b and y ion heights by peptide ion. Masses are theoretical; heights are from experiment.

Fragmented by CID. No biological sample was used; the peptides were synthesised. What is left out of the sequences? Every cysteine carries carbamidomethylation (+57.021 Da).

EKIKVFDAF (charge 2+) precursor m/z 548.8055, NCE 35
166.09 (rel. 281) y1, 237.12 (rel. 375) y2, 258.14 (rel. 94) b2, 352.15 (rel. 125) y3, 363.69 (rel. 31) y6^2+, 371.23 (rel. 281) b3
373.23 (rel. 31) b6^2+, 420.24 (rel. 62) y7^2+, 430.75 (rel. 62) b7^2+, 466.27 (rel. 219) b8^2+, 484.28 (rel. 562) y8^2+, 499.22 (rel. 593) y4
598.29 (rel. 343) y5, 726.38 (rel. 656) y6, 745.46 (rel. 219) b6, 839.47 (rel. 999) y7, 860.49 (rel. 312) b7, 931.52 (rel. 437) b8

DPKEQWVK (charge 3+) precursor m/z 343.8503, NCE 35
147.11 (rel. 392) y1, 213.09 (rel. 143) b2, 216.63 (rel. 143) y3^2+, 235.62 (rel. 107) b4^2+, 246.18 (rel. 785) y2, 280.66 (rel. 107) y4^2+
299.65 (rel. 928) b5^2+, 392.68 (rel. 321) b6^2+, 409.23 (rel. 999) y6^2+, 432.26 (rel. 892) y3, 442.22 (rel. 250) b7^2+, 457.76 (rel. 713) y7^2+
470.22 (rel. 107) b4, 560.32 (rel. 71) y4, 598.28 (rel. 107) b5, 689.36 (rel. 36) y5

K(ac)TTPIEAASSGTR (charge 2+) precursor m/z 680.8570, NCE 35
272.16 (rel. 190) b2, 333.19 (rel. 40) y3, 373.21 (rel. 280) b3, 420.22 (rel. 80) y4, 494.76 (rel. 30) y10^2+, 507.25 (rel. 170) y5
545.28 (rel. 200) y11^2+, 578.29 (rel. 140) y6, 583.34 (rel. 70) b5, 649.33 (rel. 210) y7, 712.39 (rel. 40) b6, 778.37 (rel. 180) y8
783.42 (rel. 30) b7, 854.46 (rel. 50) b8, 891.45 (rel. 30) y9, 941.49 (rel. 20) b9, 988.51 (rel. 999) y10, 1028.53 (rel. 20) b10
1089.55 (rel. 410) y11, 1186.59 (rel. 10) b12, 1190.60 (rel. 30) y12

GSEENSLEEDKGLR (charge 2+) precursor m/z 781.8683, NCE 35
288.20 (rel. 57) y2, 345.22 (rel. 285) y3, 473.32 (rel. 856) y4, 480.26 (rel. 29) y8^2+, 517.19 (rel. 86) b5, 523.78 (rel. 86) y9^2+
580.80 (rel. 428) y10^2+, 588.35 (rel. 342) y5, 604.22 (rel. 86) b6, 609.76 (rel. 29) b11^2+, 645.32 (rel. 400) y11^2+, 694.81 (rel. 57) b13^2+
709.84 (rel. 257) y12^2+, 717.30 (rel. 657) b7, 753.36 (rel. 114) y13^2+, 846.35 (rel. 999) b8, 959.52 (rel. 457) y8, 975.39 (rel. 86) b9
1046.55 (rel. 599) y9, 1090.42 (rel. 285) b10, 1160.59 (rel. 314) y10, 1218.51 (rel. 57) b11, 1275.53 (rel. 57) b12, 1289.63 (rel. 57) y11
1388.62 (rel. 143) b13

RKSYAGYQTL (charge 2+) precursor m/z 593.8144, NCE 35
233.15 (rel. 315) y2, 285.20 (rel. 105) b2, 332.18 (rel. 26) b6^2+, 361.21 (rel. 79) y3, 372.24 (rel. 39) b3, 413.71 (rel. 131) b7^2+
477.74 (rel. 552) b8^2+, 515.76 (rel. 26) y9^2+, 524.27 (rel. 39) y4, 528.27 (rel. 999) b9^2+, 535.30 (rel. 210) b4, 581.29 (rel. 26) y5
606.34 (rel. 381) b5, 652.33 (rel. 66) y6, 663.36 (rel. 276) b6, 815.39 (rel. 39) y7, 826.42 (rel. 789) b7, 902.43 (rel. 26) y8
954.48 (rel. 868) b8, 1055.53 (rel. 26) b9

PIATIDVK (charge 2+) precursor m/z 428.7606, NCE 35
147.11 (rel. 70) y1, 211.14 (rel. 240) b2, 246.18 (rel. 769) y2, 282.18 (rel. 100) b3, 361.21 (rel. 20) y3, 383.23 (rel. 70) b4
474.29 (rel. 40) y4, 496.31 (rel. 30) b5, 575.34 (rel. 120) y5, 611.34 (rel. 769) b6, 646.38 (rel. 999) y6, 710.41 (rel. 20) b7
759.46 (rel. 100) y7

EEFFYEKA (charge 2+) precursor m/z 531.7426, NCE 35
218.15 (rel. 120) y2, 259.09 (rel. 100) b2, 329.17 (rel. 100) y5^2+, 347.19 (rel. 280) y3, 402.70 (rel. 230) y6^2+, 406.16 (rel. 30) b3
467.22 (rel. 50) y7^2+, 487.22 (rel. 500) b7^2+, 510.26 (rel. 999) y4, 553.23 (rel. 20) b4, 657.32 (rel. 200) y5, 716.29 (rel. 20) b5
804.39 (rel. 130) y6, 845.34 (rel. 40) b6, 933.44 (rel. 10) y7, 973.43 (rel. 20) b7

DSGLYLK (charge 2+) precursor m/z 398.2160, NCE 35
147.11 (rel. 100) y1, 203.07 (rel. 320) b2, 260.20 (rel. 130) y2, 340.70 (rel. 70) y6^2+, 373.17 (rel. 100) b4, 423.26 (rel. 360) y3
536.24 (rel. 130) b5, 593.37 (rel. 999) y5, 649.32 (rel. 90) b6

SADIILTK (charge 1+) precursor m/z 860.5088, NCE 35
248.16 (rel. 50) y2, 274.10 (rel. 280) b3, 361.24 (rel. 699) y3, 387.19 (rel. 669) b4, 474.33 (rel. 470) y4, 500.27 (rel. 999) b5
587.41 (rel. 909) y5, 613.36 (rel. 500) b6, 702.44 (rel. 190) y6, 714.40 (rel. 450) b7, 773.48 (rel. 20) y7

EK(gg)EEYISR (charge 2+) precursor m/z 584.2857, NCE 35
175.12 (rel. 100) y1, 262.15 (rel. 999) y2, 372.19 (rel. 190) b2, 375.24 (rel. 559) y3, 497.23 (rel. 10) b7^2+, 501.23 (rel. 120) b3
519.76 (rel. 200) y7^2+, 538.30 (rel. 619) y4, 630.27 (rel. 30) b4, 667.34 (rel. 529) y5, 793.34 (rel. 50) b5, 796.38 (rel. 999) y6
906.42 (rel. 100) b6, 993.45 (rel. 40) b7

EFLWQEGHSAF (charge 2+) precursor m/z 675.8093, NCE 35
237.12 (rel. 20) y2, 277.12 (rel. 161) b2, 324.16 (rel. 40) y3, 388.17 (rel. 10) y7^2+, 390.20 (rel. 111) b3, 461.21 (rel. 50) y4
481.21 (rel. 222) y8^2+, 514.24 (rel. 30) b8^2+, 518.24 (rel. 293) y5, 537.75 (rel. 151) y9^2+, 557.75 (rel. 504) b9^2+, 576.28 (rel. 131) b4
593.27 (rel. 999) b10^2+, 611.29 (rel. 71) y10^2+, 647.28 (rel. 596) y6, 704.34 (rel. 50) b5, 775.34 (rel. 484) y7, 833.38 (rel. 71) b6
890.40 (rel. 20) b7, 961.42 (rel. 454) y8, 1027.46 (rel. 50) b8, 1074.50 (rel. 172) y9, 1114.50 (rel. 30) b9, 1185.53 (rel. 222) b10